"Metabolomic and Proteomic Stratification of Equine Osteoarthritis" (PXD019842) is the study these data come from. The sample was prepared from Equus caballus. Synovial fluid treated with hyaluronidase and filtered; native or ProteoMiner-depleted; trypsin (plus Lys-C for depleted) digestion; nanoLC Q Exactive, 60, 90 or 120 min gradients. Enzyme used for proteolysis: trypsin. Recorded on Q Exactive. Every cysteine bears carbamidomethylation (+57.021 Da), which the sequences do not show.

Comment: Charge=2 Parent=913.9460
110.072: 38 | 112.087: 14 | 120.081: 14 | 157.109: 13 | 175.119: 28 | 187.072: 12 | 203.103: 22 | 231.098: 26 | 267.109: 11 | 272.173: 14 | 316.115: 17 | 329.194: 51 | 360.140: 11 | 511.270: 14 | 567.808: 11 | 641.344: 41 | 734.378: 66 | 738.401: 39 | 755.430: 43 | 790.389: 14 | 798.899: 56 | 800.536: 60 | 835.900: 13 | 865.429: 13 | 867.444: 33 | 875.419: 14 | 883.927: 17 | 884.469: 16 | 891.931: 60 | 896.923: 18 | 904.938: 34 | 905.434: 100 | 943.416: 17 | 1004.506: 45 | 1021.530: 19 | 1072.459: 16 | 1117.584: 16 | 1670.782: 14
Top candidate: TEEGEFLHEGGGVRGPR (0.99)
Modifications: none; Calculated monoisotopic mass: 1825.8707 Da; Precursor mass error: +3.7 ppm; Matched intensity: 80%; Backbone bonds with an ion: 10 of 16; Protein: Fibrinogen alpha chain (FGA, A0A3Q2HTG2); Position in protein: 19-35; Taxon: Equus caballus
What each peak is: imm. H = 110.072; imm. R-NH3 = 112.087; imm. F = 120.081; y1-H2O = 157.109; y1 = 175.119; int EG = 187.072; a2 = 203.103; b2 = 231.098; int HE = 267.109; y2 = 272.173; int EEG = 316.115; y3 = 329.194; b3 = 360.140; y10^2+ = 511.270; y11^2+ = 567.808; y12^2+ = 641.344; y14^2+ = 734.378; y8-NH3 = 738.401; y8 = 755.430; y15-NH3^2+ = 790.389; y15^2+ = 798.899; y9-NH3 = 867.444; y9 = 884.469; parent-H2O^2+ = 904.938; parent-NH3^2+ = 905.434; b8 = 943.416; y10-NH3 = 1004.506; y10 = 1021.530; b9 = 1072.459; y11-NH3 = 1117.584